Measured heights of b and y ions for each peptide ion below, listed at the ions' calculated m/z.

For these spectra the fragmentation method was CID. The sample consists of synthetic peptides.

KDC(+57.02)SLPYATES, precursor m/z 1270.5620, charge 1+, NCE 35
404.1598 20 b3
407.1772 17 y4
491.1919 12 b4
570.2406 12 y5
604.2759 493 b5
667.2933 757 y6
701.3287 41 b6
780.3774 117 y7
864.3920 278 b7
867.4094 16 y8
935.4291 717 b8
1027.4401 60 y9
1036.4768 415 b9
1142.4670 30 y10
1165.5194 999 b10

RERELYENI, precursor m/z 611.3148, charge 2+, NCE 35
246.1448 47 y2
286.1510 350 b2
342.6930 54 b5++
375.1874 23 y3
424.2247 179 b6++
442.2521 193 b3
488.7460 999 b7++
538.2507 129 y4
545.7675 492 b8++
571.2947 45 b4
651.3348 36 y5
684.3787 30 b5
780.3774 4 y6
847.4421 17 b6
936.4785 235 y7
976.4847 14 b7
1065.5211 52 y8
1090.5276 8 b8

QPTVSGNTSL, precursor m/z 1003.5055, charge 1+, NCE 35
320.1816 17 y3
426.2347 222 b4
434.2245 16 y4
491.2460 243 y5
513.2667 61 b5
570.2882 29 b6
578.2780 725 y6
677.3464 440 y7
684.3311 260 b7
778.3941 603 y8
785.3788 325 b8
872.4108 999 b9
875.4469 99 y9

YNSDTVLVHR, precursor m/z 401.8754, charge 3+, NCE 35
156.5926 7 y2++
175.1190 48 y1
206.1268 30 y3++
262.6688 136 y4++
278.1135 211 b2
312.1779 126 y2
312.2030 126 y5++
362.7269 167 y6++
365.1456 15 b3
411.2463 179 y3
420.2403 36 y7++
463.7563 999 y8++
480.1725 21 b4
515.2536 19 b9++
520.7778 440 y9++
524.3303 170 y4
581.2202 41 b5
623.3987 12 y5
680.2886 48 b6
724.4464 9 y6
793.3727 14 b7
839.4734 2 y7
892.4411 1 b8
926.5054 1 y8
1040.5483 1 y9

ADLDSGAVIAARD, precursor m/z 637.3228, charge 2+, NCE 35
187.0713 4 b2
290.1459 116 y2
300.1554 27 b3
358.2085 1 y7++
361.1830 221 y3
415.1823 83 b4
430.2352 9 y9++
432.2201 542 y4
487.7487 5 y10++
502.2144 87 b5
544.2908 77 y11++
545.3042 666 y5
559.2358 51 b6
570.8040 999 b12++
630.2729 12 b7
644.3726 252 y6
715.4097 94 y7
729.3414 372 b8
772.4312 214 y8
842.4254 388 b9
859.4632 199 y9
913.4625 205 b10
974.4902 138 y10
984.4996 122 b11
1087.5742 16 y11
1140.6007 2 b12
1202.6012 1 y12

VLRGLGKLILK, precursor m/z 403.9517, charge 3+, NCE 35
147.1128 256 y1
185.1341 126 b3++
187.1441 9 y3++
213.1598 48 b2
243.6861 79 y4++
260.1969 206 y2
270.1868 15 b5++
298.6976 7 b6++
307.7336 40 y5++
336.2444 129 y6++
362.7451 320 b7++
369.2609 103 b3
373.2809 301 y3
392.7864 68 y7++
419.2871 531 b8++
421.2971 16 y8++
426.2823 53 b4
475.8291 999 b9++
486.3650 593 y4
499.3477 213 y9++
532.3712 485 b10++
539.3664 357 b5
555.8897 619 y10++
596.3879 385 b6
614.4600 65 y5
671.4814 103 y6
724.4828 246 b7
784.5655 2 y7
837.5669 130 b8
841.5870 3 y8
950.6509 37 b9

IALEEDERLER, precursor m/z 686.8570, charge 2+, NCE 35
298.2125 88 b3
304.1616 77 y2
351.6983 665 y5++
409.2118 203 y6++
417.2456 326 y3
427.2551 105 b4
473.7331 440 y7++
478.7378 26 b8++
535.2798 13 b9++
538.2543 144 y8++
556.2977 177 b5
573.3467 442 y4
594.7964 407 y9++
599.8011 19 b10++
630.3149 356 y10++
671.3246 278 b6
702.3893 761 y5
800.3672 238 b7
817.4163 135 y6
946.4589 63 y7
956.4683 153 b8
1069.5524 119 b9
1075.5015 46 y8
1188.5854 31 y9
1198.5950 999 b10
1259.6227 12 y10

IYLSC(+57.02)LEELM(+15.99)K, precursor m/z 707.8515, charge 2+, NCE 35
277.1547 430 b2
294.1482 76 y2
333.1624 1 y5++
390.2387 162 b3
407.2323 142 y3
469.7197 58 y7++
477.2708 86 b4
513.2357 18 y8++
536.2748 393 y4
569.7778 415 y9++
637.3014 137 b5
651.3094 238 y10++
665.3174 392 y5
750.3855 150 b6
778.4015 248 y6
879.4280 196 b7
938.4322 398 y7
1008.4706 149 b8
1025.4642 999 y8
1121.5547 98 b9
1138.5482 865 y9
1268.5901 185 b10
1301.6116 37 y10

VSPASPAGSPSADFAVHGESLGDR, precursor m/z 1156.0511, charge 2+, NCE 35
347.1674 6 y3
355.1976 1 b4
442.2296 9 b5
460.2514 12 y4
539.2824 2 b6
547.2834 63 y5
610.3195 11 b7
667.3409 9 b8
676.3260 19 y6
730.8419 2 y14++
733.3475 203 y7
754.3730 46 b9
779.3682 32 y15++
818.3917 1 b18++
822.8843 10 y16++
851.3950 31 y17++
851.4258 31 b10
870.4064 329 y8
886.9136 11 y18++
926.4290 74 b20++
935.4399 459 y19++
938.4578 49 b11
969.4749 118 y9
978.9559 205 y20++
1009.4949 15 b12
1011.4818 3 b22++
1014.4745 7 y21++
1040.5120 77 y10
1063.0009 999 y22++
1068.9952 2 b23++
1106.5168 86 y23++
1124.5219 83 b13
1187.5803 253 y11
1271.5902 11 b14
1302.6073 66 y12
1342.6273 28 b15
1373.6444 31 y13
1441.6958 87 b16
1460.6764 20 y14
1557.7292 369 y15
1578.7546 134 b17
1635.7761 13 b18
1644.7612 55 y16
1701.7827 77 y17
1764.8187 34 b19
1772.8198 20 y18
1851.8508 21 b20
1869.8726 135 y19
1956.9047 18 y20
1964.9348 17 b21

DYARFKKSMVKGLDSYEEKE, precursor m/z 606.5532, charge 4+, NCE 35
203.1026 21 y3++
261.1379 44 b6+++
267.6239 12 y4++
276.1554 120 y2
279.0975 69 b2
327.1557 24 b5++
349.1556 30 y5++
350.1347 22 b3
376.5271 18 b9+++
391.2032 48 b6++
392.6716 31 y6++
405.1980 264 y3
450.1851 34 y7++
452.2482 111 b11+++
455.2507 526 b7++
471.2553 74 b12+++
476.5623 67 y12+++
498.7667 105 b8++
505.5729 58 y13+++
506.2358 116 b4
508.9500 404 b13+++
534.2406 156 y4
535.2379 207 y9++
547.2924 905 b14+++
564.2869 203 b9++
576.3030 191 b15+++
590.9696 216 y15+++
599.2853 57 y10++
613.8212 273 b10++
630.6575 175 b16+++
639.9924 106 y16+++
648.8195 149 y11++
653.3042 106 b5
673.6716 999 b17+++
677.8687 448 b11++
697.3039 273 y5
706.3794 155 b12++
714.3398 139 y12++
715.7051 610 y18+++
716.6859 642 b18+++
757.8558 892 y13++
759.3842 864 b19+++
762.9214 699 b13++
770.0596 69 y19+++
781.3992 664 b6
784.3359 474 y6
820.4349 307 b14++
821.9033 258 y14++
863.9509 119 b15++
885.9507 43 y15++
899.3629 207 y7
909.4941 63 b7
945.4825 223 b16++
959.4850 11 y16++
996.5261 23 b8
1010.0038 315 b17++
1012.4470 41 y8
1037.5355 4 y17++
1069.4684 124 y9
1074.5251 460 b18++
1127.5667 4 b9
1154.5857 7 y19++
1197.5634 27 y10
1226.6350 12 b10
1296.6318 11 y11
1354.7300 4 b11
1427.6722 2 y12
1514.7043 2 y13
1524.8356 2 b13

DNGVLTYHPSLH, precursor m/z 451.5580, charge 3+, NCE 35
135.0840 1 y2++
156.0768 62 y1
178.6001 2 y3++
227.1264 14 y4++
230.0771 58 b2
269.1608 46 y2
287.0986 27 b3
295.6559 30 y5++
356.1928 11 y3
377.1876 39 y6++
386.1670 75 b4
427.7114 281 y7++
453.2456 19 y4
484.2534 999 y8++
499.2405 24 b9++
499.2511 24 b5
533.7877 71 y9++
542.7565 7 b10++
562.2984 296 y10++
590.3045 35 y5
599.2986 25 b11++
600.2988 13 b6
619.3198 13 y11++
753.3679 8 y6
763.3621 2 b7
854.4155 5 y7
900.4210 1 b8
967.4996 1 y8
1066.5680 1 y9

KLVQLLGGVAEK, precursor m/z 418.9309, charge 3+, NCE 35
147.1128 34 y1
171.1310 3 b3++
174.0999 7 y3++
223.6341 15 y4++
235.1603 12 b4++
242.1863 18 b2
252.1448 18 y5++
276.1554 112 y2
280.6556 120 y6++
291.7023 77 b5++
337.1976 116 y7++
341.2547 13 b3
347.1925 60 y3
348.2444 764 b6++
376.7551 91 b7++
393.7396 57 y8++
405.2658 25 b8++
446.2609 21 y4
454.8000 52 b9++
457.7689 20 y9++
469.3133 78 b4
490.3186 19 b10++
503.2824 100 y5
507.3031 289 y10++
554.8398 122 b11++
560.3038 999 y6
563.8452 390 y11++
582.3973 532 b5
673.3879 76 y7
695.4814 62 b6
752.5029 12 b7
786.4720 7 y8
809.5244 6 b8
908.5928 1 b9
914.5306 1 y9
979.6299 12 b10
1013.5990 3 y10

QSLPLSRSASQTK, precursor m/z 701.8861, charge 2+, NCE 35
216.0979 36 b2
248.1605 202 y2
311.1638 164 y6++
329.1819 192 b3
376.2191 41 y3
389.2143 21 y7++
426.2347 20 b4
435.2456 5 b8++
463.2511 137 y4
489.2724 25 y9++
514.2802 27 b10++
534.2882 48 y5
537.7988 698 y10++
539.3188 135 b5
578.3094 29 b11++
594.3408 386 y11++
621.3203 123 y6
626.3508 44 b6
628.8333 263 b12++
637.8568 166 y12++
777.4213 78 y7
782.4519 49 b7
864.4534 186 y8
869.4839 34 b8
940.5211 154 b9
977.5374 58 y9
1027.5531 174 b10
1074.5902 999 y10
1155.6117 247 b11
1187.6743 81 y11
1256.6593 138 b12
1274.7063 57 y12

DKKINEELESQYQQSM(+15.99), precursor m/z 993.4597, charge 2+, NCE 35
372.2242 28 b3
381.1439 97 y3
485.3082 105 b4
509.2024 84 y4
550.2852 8 b9++
593.8011 7 b10++
599.3511 64 b5
657.8304 15 b11++
672.2657 255 y5
728.3937 147 b6
739.3621 14 b12++
800.3243 156 y6
803.3914 61 b13++
857.4363 263 b7
867.4207 370 b14++
871.8987 26 y14++
887.3564 440 y7
910.9367 384 b15++
935.9462 999 y15++
970.5204 431 b8
1016.3989 95 y8
1099.5630 800 b9
1129.4830 181 y9
1186.5950 240 b10
1258.5256 93 y10
1314.6536 490 b11
1387.5682 39 y11
1477.7169 351 b12
1501.6111 101 y12
1605.7755 255 b13
1614.6952 42 y13
1733.8341 71 b14
1742.7902 42 y14
1820.8661 8 b15